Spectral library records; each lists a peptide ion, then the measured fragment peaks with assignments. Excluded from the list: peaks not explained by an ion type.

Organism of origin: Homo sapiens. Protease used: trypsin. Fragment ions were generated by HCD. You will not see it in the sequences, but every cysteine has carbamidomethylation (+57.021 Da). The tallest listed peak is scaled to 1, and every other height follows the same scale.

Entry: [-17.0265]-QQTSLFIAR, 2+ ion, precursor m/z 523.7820
158.09|0.034 "y1-NH3";
173.13|0.057 "int. SL-CO";
175.12|0.250 "y1";
201.12|0.060 "int. SL";
212.10|0.121 "a2";
229.13|0.053 "y2-NH3";
240.10|0.381 "b2";
246.16|0.351 "y2";
323.13|0.056 "b3-H2O";
341.14|0.130 "b3";
359.24|0.363 "y3";
410.17|0.355 "b4-H2O";
428.18|0.166 "b4";
506.31|1.000 "y4";
619.39|0.421 "y5";
706.42|0.415 "y6";
807.47|0.337 "y7"
Posterior probability: 90%